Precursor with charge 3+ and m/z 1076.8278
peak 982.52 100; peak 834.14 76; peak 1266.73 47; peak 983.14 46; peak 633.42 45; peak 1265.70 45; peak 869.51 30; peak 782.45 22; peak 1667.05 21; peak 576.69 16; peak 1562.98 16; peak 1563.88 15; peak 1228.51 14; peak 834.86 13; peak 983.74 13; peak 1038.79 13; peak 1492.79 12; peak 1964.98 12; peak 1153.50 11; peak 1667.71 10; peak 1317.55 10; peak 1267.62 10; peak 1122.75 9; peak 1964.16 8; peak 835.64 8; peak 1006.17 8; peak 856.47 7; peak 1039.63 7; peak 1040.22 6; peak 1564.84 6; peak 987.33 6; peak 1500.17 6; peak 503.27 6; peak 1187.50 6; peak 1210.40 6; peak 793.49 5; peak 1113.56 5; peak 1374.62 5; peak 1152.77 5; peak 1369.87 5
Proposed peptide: [TMTpro]-ASGADWLFIPEAPPEDGWENFMC[Carbamidomethyl]ER, fairly high, 90%
Modified residues: a TMTpro tag on the N-terminus and carbamidomethylation on C23; Formula: C139[13C]7H207N33[15N]2O44S2; Monoisotopic mass: 3227.4653 Da; Precursor error: -1.2 ppm; Intensity explained: 63%; Backbone bonds with an ion: 8 of 24; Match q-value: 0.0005; Organism: Mus musculus; Cleavage: one end was not made by the enzyme; Stretches of unproven order: A1-F8, P10-E11, P13-D16, G17-W18, N20-F21, M22-R25
Peak labels:
peak 982.52 100 y16²⁺; peak 834.14 76 y13²⁺; peak 1266.73 47 unassigned; peak 983.14 46 unassigned; peak 633.42 45 b9²⁺; peak 1265.70 45 b9; peak 869.51 30 y14²⁺; peak 782.45 22 unassigned; peak 1667.05 21 y13; peak 576.69 16 unassigned; peak 1562.98 16 b12; peak 1563.88 15 b12 isotope; peak 1228.51 14 y9; peak 834.86 13 unassigned; peak 983.74 13 unassigned; peak 1038.79 13 y17²⁺; peak 1492.79 12 unassigned; peak 1964.98 12 y16 isotope; peak 1153.50 11 y8-H2O; peak 1667.71 10 unassigned; peak 1317.55 10 b21²⁺; peak 1267.62 10 unassigned; peak 1122.75 9 b18²⁺; peak 1964.16 8 y16; peak 835.64 8 unassigned; peak 1006.17 8 unassigned; peak 856.47 7 y6; peak 1039.63 7 unassigned; peak 1040.22 6 unassigned; peak 1564.84 6 unassigned; peak 987.33 6 unassigned; peak 1500.17 6 unassigned; peak 503.27 6 unassigned; peak 1187.50 6 b19²⁺; peak 1210.40 6 unassigned; peak 793.49 5 unassigned; peak 1113.56 5 b18-H2O²⁺; peak 1374.62 5 unassigned; peak 1152.77 5 b8; peak 1369.87 5 unassigned

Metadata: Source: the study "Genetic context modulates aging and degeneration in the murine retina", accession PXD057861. Sample source (organism): Mus musculus. Protein cleavage by trypsin. Measured on Orbitrap Eclipse (CID). Fragments were measured at unit resolution, so match them within 0.5 m/z.